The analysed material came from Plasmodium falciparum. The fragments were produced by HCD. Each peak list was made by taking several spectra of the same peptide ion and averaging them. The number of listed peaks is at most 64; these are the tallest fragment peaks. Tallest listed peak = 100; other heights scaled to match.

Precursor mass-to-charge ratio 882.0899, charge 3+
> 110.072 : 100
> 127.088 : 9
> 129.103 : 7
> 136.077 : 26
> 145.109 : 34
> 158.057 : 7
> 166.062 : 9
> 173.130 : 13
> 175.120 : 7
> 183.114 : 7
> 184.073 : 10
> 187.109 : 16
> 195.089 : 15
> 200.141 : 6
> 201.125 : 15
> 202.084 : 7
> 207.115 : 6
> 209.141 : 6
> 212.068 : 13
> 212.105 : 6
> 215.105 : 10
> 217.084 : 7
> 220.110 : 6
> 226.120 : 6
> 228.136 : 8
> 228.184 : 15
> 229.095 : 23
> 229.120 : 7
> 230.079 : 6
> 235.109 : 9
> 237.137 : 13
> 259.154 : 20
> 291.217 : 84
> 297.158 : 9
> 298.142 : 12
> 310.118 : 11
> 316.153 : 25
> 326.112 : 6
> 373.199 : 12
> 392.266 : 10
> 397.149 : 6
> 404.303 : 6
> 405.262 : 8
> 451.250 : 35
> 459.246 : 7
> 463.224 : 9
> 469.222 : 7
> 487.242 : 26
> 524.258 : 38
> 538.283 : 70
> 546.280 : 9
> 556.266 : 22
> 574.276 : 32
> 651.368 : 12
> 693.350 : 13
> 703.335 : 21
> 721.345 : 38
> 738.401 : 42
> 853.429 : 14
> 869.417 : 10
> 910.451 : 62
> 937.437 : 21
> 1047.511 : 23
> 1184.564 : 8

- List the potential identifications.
  [iTRAQ4plex]-NNNSFFSIDVTDVHGDSISC[Carbamidomethyl]K[iTRAQ4plex]
Match confidence: very high, 99%

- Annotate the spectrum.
  110.072 = H immonium | 145.109 = intact tag | 173.130 = int SI-CO | 183.114 = int SI-H2O | 184.073 = int NS-H2O | 187.109 = int DV-CO | 195.089 = int HG | 201.125 = int SI | 202.084 = int NS | 207.115 = int SF-CO | 209.141 = int VH-CO | 215.105 = int DV | 217.084 = int TD | 229.095 = int NN | 229.120 = int ID | 235.109 = int SF | 237.137 = int VH | 259.154 = b1 | 291.217 = y1 | 298.142 = int SID-H2O | 310.118 = int HGD | 316.153 = int SID | 373.199 = b2 | 397.149 = int HGDS | 451.250 = y2 | 459.246 = a3 | 463.224 = int FSID | 487.242 = b3 | 524.258 = y8²⁺ | 538.283 = y3 | 546.280 = a4 | 556.266 = b4-H2O | 574.276 = b4 | 651.368 = y4 | 693.350 = a5 | 703.335 = b5-H2O | 721.345 = b5 | 738.401 = y5 | 853.429 = y6 | 910.451 = y7 | 937.437 = b7-H2O | 1047.511 = y8 | 1184.564 = y20-H2O²⁺

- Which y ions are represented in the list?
  y1, y2, y3, y4, y5, y6, y7 and y8.